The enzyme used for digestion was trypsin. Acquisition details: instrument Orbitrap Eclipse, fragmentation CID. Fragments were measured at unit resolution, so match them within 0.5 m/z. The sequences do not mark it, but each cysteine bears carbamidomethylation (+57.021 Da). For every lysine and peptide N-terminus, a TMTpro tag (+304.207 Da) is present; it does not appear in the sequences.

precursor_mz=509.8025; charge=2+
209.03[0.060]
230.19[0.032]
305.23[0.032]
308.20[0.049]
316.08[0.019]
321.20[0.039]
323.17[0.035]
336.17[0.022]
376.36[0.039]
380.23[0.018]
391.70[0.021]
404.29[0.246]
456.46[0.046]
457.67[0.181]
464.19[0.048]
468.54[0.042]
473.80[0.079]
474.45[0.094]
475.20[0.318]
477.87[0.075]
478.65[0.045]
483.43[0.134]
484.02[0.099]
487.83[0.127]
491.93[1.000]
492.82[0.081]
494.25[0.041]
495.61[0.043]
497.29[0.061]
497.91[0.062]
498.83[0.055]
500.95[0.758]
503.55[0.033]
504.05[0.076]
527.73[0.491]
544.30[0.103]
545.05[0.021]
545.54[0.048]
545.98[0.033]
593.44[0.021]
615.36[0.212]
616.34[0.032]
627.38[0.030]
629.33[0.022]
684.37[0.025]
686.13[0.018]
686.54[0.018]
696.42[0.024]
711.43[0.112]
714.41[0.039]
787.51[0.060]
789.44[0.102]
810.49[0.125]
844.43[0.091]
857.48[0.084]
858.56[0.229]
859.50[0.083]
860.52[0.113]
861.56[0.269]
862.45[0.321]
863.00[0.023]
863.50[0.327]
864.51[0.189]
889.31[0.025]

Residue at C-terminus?
Arginine, R.

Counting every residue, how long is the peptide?
The peptide has 8 residues.

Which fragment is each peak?
y6 544.30, y7 615.36, y7^2 308.20, b1 404.29, b2 475.20, b4 629.33, b5 686.54, b6 787.51, b7 844.43, a1 376.36, p-H2O^2 500.95, y7 iso1 616.34

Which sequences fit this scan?
VAPGGTGR
ID confidence: 99%